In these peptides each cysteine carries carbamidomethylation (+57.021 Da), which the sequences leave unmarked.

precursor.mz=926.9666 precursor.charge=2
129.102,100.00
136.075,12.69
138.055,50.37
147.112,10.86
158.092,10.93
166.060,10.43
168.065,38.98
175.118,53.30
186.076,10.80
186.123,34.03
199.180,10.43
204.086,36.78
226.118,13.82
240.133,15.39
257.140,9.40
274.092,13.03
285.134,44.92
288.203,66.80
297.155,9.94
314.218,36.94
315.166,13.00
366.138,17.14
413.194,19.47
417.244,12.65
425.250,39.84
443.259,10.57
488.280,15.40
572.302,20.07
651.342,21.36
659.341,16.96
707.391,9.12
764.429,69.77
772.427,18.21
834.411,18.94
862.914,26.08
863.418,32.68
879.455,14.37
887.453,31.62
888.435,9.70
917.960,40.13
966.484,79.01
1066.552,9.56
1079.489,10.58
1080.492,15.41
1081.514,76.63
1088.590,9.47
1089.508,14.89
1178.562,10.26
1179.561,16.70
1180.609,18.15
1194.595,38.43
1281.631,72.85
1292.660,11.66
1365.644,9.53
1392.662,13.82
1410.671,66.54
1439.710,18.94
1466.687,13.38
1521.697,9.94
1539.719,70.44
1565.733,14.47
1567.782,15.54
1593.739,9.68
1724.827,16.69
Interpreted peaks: 175.12 is y1+, 288.20 is y2+, 417.24 is y3+, 488.28 is y4+, 651.34 is y5+, 764.43 is y6+, 879.46 is y7+, 966.48 is y8+, 1081.51 is y9+, 1194.60 is y10+, 1281.63 is y11+, 1410.67 is y12+, 1539.72 is y13+, 834.41 is y14++, 1724.83 is y15+, 862.91 is y15++, 186.12 is b2+, 314.22 is b3+, 443.26 is b4+, 572.30 is b5+, 659.34 is b6+, 772.43 is b7+, 887.45 is b8+, 1089.51 is b10+, 1365.64 is b12+, 1565.73 is b14+, 158.09 is y1-NH3+, 1392.66 is y12-H2O+, 1521.70 is y13-H2O+, 425.25 is b4-H2O+, 917.96 is precursor-H2O++, 297.16 is int(GKE-H2O), 315.17 is int(GKE), 136.08 is Y immonium, 863.42 is y15++ isotope
Proposed sequence: KGKEESLDSDLYAELR
ID confidence: 0.99
Modifications: none
Molecular formula: C79H129N21O30
Protein match: Platelet basic protein (PPBP, P02775)
Neutral mass: 1851.919 Da

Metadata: Species: Homo sapiens. The sample: clinical group: rheumatoid arthritis; material: CD8+ T cells; treatment: tocilizumab; time: 4 months; method: LC-MS/MS Q Exactive. Fragmentation was carried out by HCD.